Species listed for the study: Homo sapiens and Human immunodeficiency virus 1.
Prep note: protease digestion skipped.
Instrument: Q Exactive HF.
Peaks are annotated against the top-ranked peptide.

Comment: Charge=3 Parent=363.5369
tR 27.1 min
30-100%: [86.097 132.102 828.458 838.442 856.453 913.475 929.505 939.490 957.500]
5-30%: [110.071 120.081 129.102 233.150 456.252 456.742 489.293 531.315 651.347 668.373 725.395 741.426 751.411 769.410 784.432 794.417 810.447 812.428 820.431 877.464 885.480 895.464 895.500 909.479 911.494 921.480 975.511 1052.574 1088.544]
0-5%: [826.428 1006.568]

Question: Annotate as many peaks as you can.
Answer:
y1 +L	132.102
y2 +T	233.150
b4	531.315
b5 +H	668.373
b7 +TS	856.453
b8 +T	957.500
b5-NH3	651.347
b6-H2O	751.411
b7-H2O	838.442
b8-H2O	939.490
a7	828.458
a8	929.505
L/I immonium	86.097
H immonium	110.071
F immonium	120.081

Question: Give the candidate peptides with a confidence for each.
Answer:
  RAFRHTSTL - 99%

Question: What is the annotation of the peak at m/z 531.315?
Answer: The peak at m/z 531.315 is b4: the first 4 residues (RAFR), charge 1+.